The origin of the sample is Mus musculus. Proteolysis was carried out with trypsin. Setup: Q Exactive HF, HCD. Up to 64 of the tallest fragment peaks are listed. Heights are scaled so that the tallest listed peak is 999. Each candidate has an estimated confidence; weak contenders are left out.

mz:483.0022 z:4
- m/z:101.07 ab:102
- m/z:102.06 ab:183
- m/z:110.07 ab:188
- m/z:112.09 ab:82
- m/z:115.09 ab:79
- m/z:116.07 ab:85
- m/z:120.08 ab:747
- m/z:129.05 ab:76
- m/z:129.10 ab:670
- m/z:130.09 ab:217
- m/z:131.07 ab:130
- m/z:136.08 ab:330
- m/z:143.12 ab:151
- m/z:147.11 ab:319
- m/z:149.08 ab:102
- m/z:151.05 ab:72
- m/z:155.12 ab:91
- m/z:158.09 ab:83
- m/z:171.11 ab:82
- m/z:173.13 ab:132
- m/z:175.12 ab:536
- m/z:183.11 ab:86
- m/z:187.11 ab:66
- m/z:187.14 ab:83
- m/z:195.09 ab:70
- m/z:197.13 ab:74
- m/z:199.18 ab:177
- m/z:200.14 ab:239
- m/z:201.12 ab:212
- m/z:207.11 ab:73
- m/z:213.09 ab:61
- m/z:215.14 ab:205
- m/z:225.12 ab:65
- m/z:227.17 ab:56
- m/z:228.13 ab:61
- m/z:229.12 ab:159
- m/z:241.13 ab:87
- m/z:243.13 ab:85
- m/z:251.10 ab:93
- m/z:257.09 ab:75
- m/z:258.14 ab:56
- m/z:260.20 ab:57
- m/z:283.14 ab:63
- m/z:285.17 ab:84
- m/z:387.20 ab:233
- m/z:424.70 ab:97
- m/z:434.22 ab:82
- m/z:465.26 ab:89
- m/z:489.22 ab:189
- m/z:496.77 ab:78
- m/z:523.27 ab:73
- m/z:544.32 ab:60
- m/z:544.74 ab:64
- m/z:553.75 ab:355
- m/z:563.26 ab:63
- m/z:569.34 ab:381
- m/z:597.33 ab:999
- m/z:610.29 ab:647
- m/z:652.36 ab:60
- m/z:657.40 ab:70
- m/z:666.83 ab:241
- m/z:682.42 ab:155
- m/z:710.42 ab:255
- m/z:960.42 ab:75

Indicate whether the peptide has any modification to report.
No, none to report.

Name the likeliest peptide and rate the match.
#1 TREPLILEEEREMQR (99%)

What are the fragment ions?
597.33 b5, 610.29 y9++, 175.12 y1, 569.34 a5, 553.75 y8++, 710.42 b6, 666.83 y10++, 387.20 b3, 489.22 y7++, 102.06 imm E, 682.42 a6, 101.07 imm Q, 424.70 y6++, 241.13 b2-NH3, 158.09 y1-NH3, 112.09 imm R-NH3, 434.22 y3, 960.42 y7-NH3, 544.74 y8-H2O++, 563.26 y4

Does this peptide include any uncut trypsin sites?
After R2 and R11; 2 in total.